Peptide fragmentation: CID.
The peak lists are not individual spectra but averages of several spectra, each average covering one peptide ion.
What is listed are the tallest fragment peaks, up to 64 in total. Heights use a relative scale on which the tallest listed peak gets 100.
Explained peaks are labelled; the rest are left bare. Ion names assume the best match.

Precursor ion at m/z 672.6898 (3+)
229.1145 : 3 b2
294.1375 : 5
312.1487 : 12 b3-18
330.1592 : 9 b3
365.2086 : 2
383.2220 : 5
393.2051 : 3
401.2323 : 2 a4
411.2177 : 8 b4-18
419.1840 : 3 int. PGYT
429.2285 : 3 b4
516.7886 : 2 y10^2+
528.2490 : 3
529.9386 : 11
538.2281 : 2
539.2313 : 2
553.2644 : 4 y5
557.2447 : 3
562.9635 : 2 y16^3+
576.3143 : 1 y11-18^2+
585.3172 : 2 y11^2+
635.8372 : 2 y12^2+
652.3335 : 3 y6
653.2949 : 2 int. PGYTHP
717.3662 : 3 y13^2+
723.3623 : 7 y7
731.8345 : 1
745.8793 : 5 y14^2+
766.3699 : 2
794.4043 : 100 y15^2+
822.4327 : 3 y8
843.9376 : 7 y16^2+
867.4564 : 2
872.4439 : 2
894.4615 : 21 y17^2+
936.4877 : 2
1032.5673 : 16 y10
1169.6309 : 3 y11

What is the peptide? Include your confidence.
EVTVPGYTHPLVAVGTGYR
Match confidence: very high